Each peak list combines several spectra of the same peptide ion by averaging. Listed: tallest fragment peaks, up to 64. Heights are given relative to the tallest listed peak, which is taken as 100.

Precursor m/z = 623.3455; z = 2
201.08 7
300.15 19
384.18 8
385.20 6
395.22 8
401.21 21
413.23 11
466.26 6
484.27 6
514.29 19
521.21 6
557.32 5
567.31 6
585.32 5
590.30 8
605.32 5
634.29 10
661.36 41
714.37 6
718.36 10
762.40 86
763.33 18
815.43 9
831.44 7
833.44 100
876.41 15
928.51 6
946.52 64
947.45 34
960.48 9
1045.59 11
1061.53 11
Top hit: EAVLATFLPER (almost certain, 99%)
Formula: C57H92N14O17
Matched intensity: 76%
Backbone bonds with an ion: 7 of 10
Order taken from the database: E1-A2, P9-R11
Peaks accounted for: 201.08 [b2+], 300.15 [b3+], 384.18 [y3-NH3+], 395.22 [b4-H2O+], 401.21 [y3+], 413.23 [b4+], 466.26 [b5-H2O+], 484.27 [b5+], 514.29 [y4+], 557.32 [a6+], 567.31 [b6-H2O+], 585.32 [b6+], 661.36 [y5+], 714.37 [b7-H2O+], 762.40 [y6+], 815.43 [y7-H2O+], 833.44 [y7+], 928.51 [y8-H2O+], 946.52 [y8+], 1045.59 [y9+]

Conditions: The specimen is from Zea mays. Spectra were acquired by CID fragmentation.